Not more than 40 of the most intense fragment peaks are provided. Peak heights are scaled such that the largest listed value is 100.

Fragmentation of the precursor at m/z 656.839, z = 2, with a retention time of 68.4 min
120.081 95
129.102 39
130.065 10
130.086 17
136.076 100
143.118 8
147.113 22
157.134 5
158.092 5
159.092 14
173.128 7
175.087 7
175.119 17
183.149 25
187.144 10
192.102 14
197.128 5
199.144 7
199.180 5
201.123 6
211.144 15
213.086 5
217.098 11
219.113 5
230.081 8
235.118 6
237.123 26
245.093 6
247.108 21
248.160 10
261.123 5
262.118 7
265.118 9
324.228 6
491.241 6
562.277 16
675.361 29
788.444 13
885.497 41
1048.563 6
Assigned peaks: 136.076 imm(Y), 158.092 y1-17, 175.119 y1, 183.149 internal PI-28, 211.144 internal PI, 237.123 a2, 247.108 b2-18, 261.123 internal YP, 265.118 b2, 324.228 internal PIL, 491.241 y4, 562.277 y5, 675.361 y6, 788.444 y7, 885.497 y8, 1048.563 y9
Proposed sequence: YTYPILAC[+57.0215]VGR [secure]
Modifications: carbamidomethylation on C8
Elemental formula: C60H93N15O16S
Share of listed intensity explained: 50%
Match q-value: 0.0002
Protein's organism: Treponema denticola
Observed mass: 1311.663 Da

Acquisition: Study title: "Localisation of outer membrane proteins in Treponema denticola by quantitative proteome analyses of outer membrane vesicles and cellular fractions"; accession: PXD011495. The sample originates from Treponema denticola ATCC 35405. Sample conditions: strain: ATCC 35405. Protease: trypsin. Instrument of acquisition: Q Exactive.